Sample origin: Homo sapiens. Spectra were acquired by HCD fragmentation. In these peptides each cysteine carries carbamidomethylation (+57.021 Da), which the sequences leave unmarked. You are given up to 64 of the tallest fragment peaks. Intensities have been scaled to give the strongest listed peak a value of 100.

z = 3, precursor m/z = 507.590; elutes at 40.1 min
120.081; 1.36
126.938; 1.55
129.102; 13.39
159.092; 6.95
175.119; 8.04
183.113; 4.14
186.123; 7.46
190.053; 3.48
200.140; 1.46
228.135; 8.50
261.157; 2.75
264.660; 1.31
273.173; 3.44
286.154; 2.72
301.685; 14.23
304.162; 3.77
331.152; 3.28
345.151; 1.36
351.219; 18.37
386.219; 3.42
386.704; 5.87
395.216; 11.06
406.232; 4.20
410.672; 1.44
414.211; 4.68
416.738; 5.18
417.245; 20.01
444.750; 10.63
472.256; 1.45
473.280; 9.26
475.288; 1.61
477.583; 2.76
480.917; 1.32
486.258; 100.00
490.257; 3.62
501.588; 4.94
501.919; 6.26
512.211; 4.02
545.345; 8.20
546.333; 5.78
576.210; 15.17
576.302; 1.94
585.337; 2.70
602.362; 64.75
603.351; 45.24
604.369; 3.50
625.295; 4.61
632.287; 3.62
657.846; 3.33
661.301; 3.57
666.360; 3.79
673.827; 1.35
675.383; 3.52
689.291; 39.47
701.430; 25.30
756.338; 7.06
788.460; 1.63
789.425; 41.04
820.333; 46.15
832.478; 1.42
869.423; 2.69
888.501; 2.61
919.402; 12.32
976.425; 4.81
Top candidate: [Acetyl]-M[Oxidation]DRDLMVGKLER [confident, 99%]
Formula: C62H109N19O21S2
Calculated mass: 1519.7487 Da
Cleavages seen: 10 of 11
Organism: Homo sapiens
Precursor neutral mass: 1519.748 Da
Order taken from the database: R3-D4
Annotated peaks:
120.081; 1.36 = ?
126.938; 1.55 = ?
129.102; 13.39 = ?
159.092; 6.95 = ?
175.119; 8.04 = y1
183.113; 4.14 = ?
186.123; 7.46 = internal-GK
190.053; 3.48 = b1
200.140; 1.46 = ?
228.135; 8.50 = ?
261.157; 2.75 = ?
264.660; 1.31 = y4-NH3++
273.173; 3.44 = y4++
286.154; 2.72 = y2-H2O
301.685; 14.23 = y5++
304.162; 3.77 = y2
331.152; 3.28 = ?
345.151; 1.36 = b5++
351.219; 18.37 = y6++
386.219; 3.42 = ?
386.704; 5.87 = ?
395.216; 11.06 = ?
406.232; 4.20 = y10+++
410.672; 1.44 = b6++
414.211; 4.68 = ?
416.738; 5.18 = y7++
417.245; 20.01 = y3
444.750; 10.63 = ?
472.256; 1.45 = ?
473.280; 9.26 = y8++
475.288; 1.61 = ?
477.583; 2.76 = ?
480.917; 1.32 = ?
486.258; 100.00 = p-CH4SO+++
490.257; 3.62 = ?
501.588; 4.94 = p-H2O+++
501.919; 6.26 = p-NH3+++
512.211; 4.02 = b4-CH4SO
545.345; 8.20 = y4
546.333; 5.78 = ?
576.210; 15.17 = b4
576.302; 1.94 = ?
585.337; 2.70 = y5-NH3
602.362; 64.75 = y5
603.351; 45.24 = ?
604.369; 3.50 = ?
625.295; 4.61 = b5-CH4SO
632.287; 3.62 = ?
657.846; 3.33 = y11-NH3++
661.301; 3.57 = a5
666.360; 3.79 = y11++
673.827; 1.35 = b11++
675.383; 3.52 = ?
689.291; 39.47 = b5
701.430; 25.30 = y6
756.338; 7.06 = b6-CH4SO
788.460; 1.63 = ?
789.425; 41.04 = ?
820.333; 46.15 = b6
832.478; 1.42 = y7
869.423; 2.69 = ?
888.501; 2.61 = ?
919.402; 12.32 = b7
976.425; 4.81 = b8